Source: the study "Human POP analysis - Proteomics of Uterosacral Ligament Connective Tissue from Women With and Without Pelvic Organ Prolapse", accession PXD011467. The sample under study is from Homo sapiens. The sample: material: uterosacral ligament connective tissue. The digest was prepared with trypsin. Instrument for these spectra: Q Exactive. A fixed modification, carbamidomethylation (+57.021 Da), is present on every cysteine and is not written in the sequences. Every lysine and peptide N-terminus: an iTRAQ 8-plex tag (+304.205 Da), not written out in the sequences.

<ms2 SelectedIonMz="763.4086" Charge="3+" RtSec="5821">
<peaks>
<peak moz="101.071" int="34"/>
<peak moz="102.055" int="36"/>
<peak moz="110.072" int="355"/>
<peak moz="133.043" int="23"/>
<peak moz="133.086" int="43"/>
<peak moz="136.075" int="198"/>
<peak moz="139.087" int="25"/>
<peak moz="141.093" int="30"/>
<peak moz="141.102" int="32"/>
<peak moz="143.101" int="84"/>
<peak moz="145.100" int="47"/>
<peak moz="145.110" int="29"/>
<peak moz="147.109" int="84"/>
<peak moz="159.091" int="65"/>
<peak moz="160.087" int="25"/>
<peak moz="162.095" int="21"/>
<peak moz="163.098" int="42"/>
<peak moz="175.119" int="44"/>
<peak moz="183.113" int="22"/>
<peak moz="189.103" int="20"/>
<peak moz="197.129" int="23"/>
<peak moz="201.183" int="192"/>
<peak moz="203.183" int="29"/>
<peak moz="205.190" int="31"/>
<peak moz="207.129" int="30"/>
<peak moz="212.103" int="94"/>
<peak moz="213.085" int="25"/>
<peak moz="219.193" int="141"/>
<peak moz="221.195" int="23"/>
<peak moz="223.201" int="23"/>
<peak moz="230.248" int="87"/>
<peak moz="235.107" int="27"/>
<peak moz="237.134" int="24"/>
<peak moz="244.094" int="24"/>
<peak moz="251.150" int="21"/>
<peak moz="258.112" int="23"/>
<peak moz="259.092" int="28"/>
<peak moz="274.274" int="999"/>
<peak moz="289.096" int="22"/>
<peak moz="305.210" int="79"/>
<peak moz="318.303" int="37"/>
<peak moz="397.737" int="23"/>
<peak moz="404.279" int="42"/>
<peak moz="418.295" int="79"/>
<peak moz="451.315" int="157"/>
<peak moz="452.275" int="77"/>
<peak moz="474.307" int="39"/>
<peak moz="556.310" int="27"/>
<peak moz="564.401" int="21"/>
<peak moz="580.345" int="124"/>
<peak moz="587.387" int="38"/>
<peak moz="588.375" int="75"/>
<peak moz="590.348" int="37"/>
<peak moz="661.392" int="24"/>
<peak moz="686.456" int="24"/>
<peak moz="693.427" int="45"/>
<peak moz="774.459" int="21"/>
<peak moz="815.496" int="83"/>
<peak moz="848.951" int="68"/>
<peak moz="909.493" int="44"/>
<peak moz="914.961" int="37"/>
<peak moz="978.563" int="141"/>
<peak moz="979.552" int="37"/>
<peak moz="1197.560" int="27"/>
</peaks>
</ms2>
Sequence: FQLTDCQIYEVLSVIR
Confidence: very strong, 99%
Modifications: only the fixed ones
Chemical formula: C96[13C]7H166N25[15N]O30S
Mass error: -6.5 ppm
Matched intensity: 21%
Bonds covered: 10 of 15
Protein's organism: Homo sapiens
Peak assignments:
y1: 175.119
y4: 474.307
y5: 587.387
y6: 686.456
y7: 815.496
y8: 978.563
b1: 452.275
b2: 580.345
b3: 693.427
b5: 909.493
imm Q: 101.071
imm E: 102.055
imm C(cam): 133.043
imm Y: 136.075